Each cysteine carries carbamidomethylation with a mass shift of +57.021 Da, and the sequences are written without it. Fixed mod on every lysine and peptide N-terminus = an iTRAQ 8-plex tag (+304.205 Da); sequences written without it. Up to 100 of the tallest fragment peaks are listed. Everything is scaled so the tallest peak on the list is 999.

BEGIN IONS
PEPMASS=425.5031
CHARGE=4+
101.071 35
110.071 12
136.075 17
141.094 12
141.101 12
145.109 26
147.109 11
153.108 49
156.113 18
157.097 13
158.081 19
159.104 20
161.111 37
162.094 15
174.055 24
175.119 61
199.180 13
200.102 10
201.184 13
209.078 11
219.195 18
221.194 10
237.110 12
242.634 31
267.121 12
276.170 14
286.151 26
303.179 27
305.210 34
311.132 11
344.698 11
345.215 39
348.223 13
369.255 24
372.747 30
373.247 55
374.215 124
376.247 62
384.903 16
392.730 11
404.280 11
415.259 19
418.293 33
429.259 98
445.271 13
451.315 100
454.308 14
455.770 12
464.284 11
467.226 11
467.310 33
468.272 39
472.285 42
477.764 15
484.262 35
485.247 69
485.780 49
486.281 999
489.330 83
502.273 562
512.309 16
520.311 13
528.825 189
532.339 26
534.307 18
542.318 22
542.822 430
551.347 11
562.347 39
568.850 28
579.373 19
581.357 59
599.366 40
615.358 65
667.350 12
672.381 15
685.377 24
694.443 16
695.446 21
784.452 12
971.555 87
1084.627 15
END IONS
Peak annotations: 175.12 [y1 +R], 303.18 [y2 +Q], 374.22 [y3 +A], 502.27 [y4 +Q], 615.36 [y5 +I], 345.22 [b3++ +DRL], 429.26 [b5++ +PA], 971.56 [b6 +N], 486.28 [b6++], 1084.63 [b7 +L], 542.82 [b7++], 599.37 [b8++ +I], 286.15 [y2-NH3], 484.26 [y4-H2O], 485.25 [y4-NH3], 477.76 [b6-NH3++], 534.31 [b7-NH3++], 200.10 [internal QA], 101.07 [immonium Q], 305.21 [whole tag]
Peptide: DRLPANLIQAQR
Confidence in the match: high
Formula: C66[13C]7H127N24[15N]O21
Calculated monoisotopic mass: 1697.9844 Da
Precursor mass error: -0.6 ppm
Share of listed intensity explained: 63%
Bond coverage: 8 of 11
Observed mass: 1697.983 Da
Residues whose order the peaks leave open: D1-L3, P4-A5

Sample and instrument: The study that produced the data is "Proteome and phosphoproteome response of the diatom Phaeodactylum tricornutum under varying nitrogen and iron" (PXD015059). The sample under study is from Phaeodactylum tricornutum. Conditions of this sample: material: cells. Cleavage enzyme: trypsin. Instrument: LTQ Orbitrap Velos.